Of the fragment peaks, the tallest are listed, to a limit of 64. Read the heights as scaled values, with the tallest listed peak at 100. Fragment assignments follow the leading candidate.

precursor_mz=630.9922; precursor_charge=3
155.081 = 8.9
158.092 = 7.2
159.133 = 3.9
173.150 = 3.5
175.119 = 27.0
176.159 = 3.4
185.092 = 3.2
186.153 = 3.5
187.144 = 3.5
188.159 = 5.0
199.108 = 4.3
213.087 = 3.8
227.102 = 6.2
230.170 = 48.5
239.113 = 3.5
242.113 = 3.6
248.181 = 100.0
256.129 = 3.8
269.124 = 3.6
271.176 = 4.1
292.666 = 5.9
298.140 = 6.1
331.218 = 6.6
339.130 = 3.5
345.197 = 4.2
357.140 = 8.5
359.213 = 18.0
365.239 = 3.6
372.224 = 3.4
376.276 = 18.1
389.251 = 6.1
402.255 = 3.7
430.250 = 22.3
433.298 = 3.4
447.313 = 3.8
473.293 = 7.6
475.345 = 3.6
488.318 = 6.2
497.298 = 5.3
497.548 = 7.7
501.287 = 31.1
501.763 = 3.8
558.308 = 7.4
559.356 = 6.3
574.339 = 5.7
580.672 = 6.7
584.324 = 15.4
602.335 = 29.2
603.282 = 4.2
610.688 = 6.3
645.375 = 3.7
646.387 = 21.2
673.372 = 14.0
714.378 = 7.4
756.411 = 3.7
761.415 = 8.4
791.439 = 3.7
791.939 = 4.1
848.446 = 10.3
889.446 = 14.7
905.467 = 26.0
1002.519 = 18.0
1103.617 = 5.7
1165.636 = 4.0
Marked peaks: int. PG = 155.081; y1-NH3 = 158.092; y1 = 175.119; int. DP-CO = 185.092; int. DP = 213.087; whole tag = 230.170; int. PGS = 242.113; y2-NH3 = 271.176; a1 = 331.218; int. DPGS = 357.140; b1 = 359.213; y3-NH3 = 372.224; y3 = 389.251; a2 = 402.255; b2 = 430.250; a3 = 473.293; y4 = 488.318; b3 = 501.287; y10++ = 501.763; y5 = 559.356; a4 = 574.339; b4-H2O = 584.324; b4 = 602.335; a5 = 645.375; y6 = 646.387; b5 = 673.372; b6-H2O = 756.411; y7 = 761.415; y8 = 848.446; b7 = 889.446; y9 = 905.467; y10 = 1002.519
Best match: [+229.1629]-EAATATDPGSDSAVTLR
Probability correct: 99%
Next best: none
Modified residues: a TMT 6/10/11-plex tag on the N-terminus; Explained intensity: 61%; Bonds covered: 14 of 16; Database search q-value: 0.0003; Protein's organism: Rattus norvegicus

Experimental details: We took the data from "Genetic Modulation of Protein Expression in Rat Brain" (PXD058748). The sample is from Rattus norvegicus. Experimental condition: material: whole brain. The proteins had been digested by trypsin. MS/MS on Orbitrap Fusion, fragmentation by HCD.